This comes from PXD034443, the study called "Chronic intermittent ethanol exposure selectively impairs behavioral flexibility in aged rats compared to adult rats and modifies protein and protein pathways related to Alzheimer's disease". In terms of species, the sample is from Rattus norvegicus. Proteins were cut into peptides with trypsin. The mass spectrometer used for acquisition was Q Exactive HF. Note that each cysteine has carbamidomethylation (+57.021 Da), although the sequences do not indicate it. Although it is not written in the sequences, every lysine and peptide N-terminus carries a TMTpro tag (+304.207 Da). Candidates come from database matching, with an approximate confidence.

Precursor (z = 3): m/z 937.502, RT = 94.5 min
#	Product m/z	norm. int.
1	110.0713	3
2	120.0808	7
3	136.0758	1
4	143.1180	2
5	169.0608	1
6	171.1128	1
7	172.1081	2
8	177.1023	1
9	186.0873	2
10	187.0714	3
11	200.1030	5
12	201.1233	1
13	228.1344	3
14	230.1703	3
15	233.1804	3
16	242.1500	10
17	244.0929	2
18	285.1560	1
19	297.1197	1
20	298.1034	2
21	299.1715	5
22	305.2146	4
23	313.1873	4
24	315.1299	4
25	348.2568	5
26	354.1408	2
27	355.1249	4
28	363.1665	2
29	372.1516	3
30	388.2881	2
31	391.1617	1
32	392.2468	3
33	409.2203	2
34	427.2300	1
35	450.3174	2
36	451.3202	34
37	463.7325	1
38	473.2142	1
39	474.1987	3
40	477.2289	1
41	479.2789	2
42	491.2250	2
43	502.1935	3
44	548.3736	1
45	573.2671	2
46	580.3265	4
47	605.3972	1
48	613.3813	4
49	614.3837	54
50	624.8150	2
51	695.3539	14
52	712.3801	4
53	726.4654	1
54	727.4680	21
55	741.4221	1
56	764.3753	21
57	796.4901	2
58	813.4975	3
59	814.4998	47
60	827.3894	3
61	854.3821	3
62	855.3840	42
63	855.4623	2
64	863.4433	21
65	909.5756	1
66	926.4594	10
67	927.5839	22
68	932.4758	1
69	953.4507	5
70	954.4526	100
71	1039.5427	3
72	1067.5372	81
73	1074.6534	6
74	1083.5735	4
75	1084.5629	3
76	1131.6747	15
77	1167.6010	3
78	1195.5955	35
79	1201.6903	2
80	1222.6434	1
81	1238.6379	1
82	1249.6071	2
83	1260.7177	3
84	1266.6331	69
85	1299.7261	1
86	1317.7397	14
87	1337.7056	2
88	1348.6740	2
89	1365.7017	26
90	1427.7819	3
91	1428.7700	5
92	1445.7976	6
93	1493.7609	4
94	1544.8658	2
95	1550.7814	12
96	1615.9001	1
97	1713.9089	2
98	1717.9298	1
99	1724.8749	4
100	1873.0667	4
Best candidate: SSTDCVIQAVQGEGFLSLYK (prob. 99%)
Formula: C112[13C]14H202N26[15N]4O39S
Matched intensity: 84%
Bond coverage: 19 of 19
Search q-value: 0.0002
Protein: Mitochondrial uncoupling protein 4 (Slc25a27, Q9EPH5)
Location: 271-290
Species: Rattus norvegicus
Observed mass: 2809.484 Da
Peak assignments:
mz,ion
451.3202,y1
614.3837,y2
727.4680,y3
814.4998,y4
927.5839,y5
1074.6534,y6
1131.6747,y7
1260.7177,y8
1317.7397,y9
1445.7976,y10
1544.8658,y11
1615.9001,y12
392.2468,b1
479.2789,b2
580.3265,b3
695.3539,b4
855.3840,b5
954.4526,b6
1067.5372,b7
1195.5955,b8
1266.6331,b9
1365.7017,b10
1493.7609,b11
1550.7814,b12
796.4901,y4-H2O
909.5756,y5-H2O
1299.7261,y9-H2O
1427.7819,y10-H2O
1428.7700,y10-NH3
1249.6071,b9-NH3
1348.6740,b10-NH3
827.3894,a5
926.4594,a6
1039.5427,a7
1167.6010,a8
1238.6379,a9
1337.7056,a10
143.1180,internal AV-CO
169.0608,internal GE-H2O
171.1128,internal AV
172.1081,internal QA-CO
186.0873,internal QG
187.0714,internal GE
200.1030,internal QA
201.1233,internal LS
228.1344,internal VQ
242.1500,internal IQ
244.0929,internal GEG
285.1560,internal VQG
297.1197,internal QGE-H2O
299.1715,internal QAV
313.1873,internal IQA
315.1299,internal QGE
372.1516,internal QGEG
391.1617,internal GEGF
427.2300,internal QAVQ
120.0808,imm F
136.0758,imm Y
305.2146,intact tag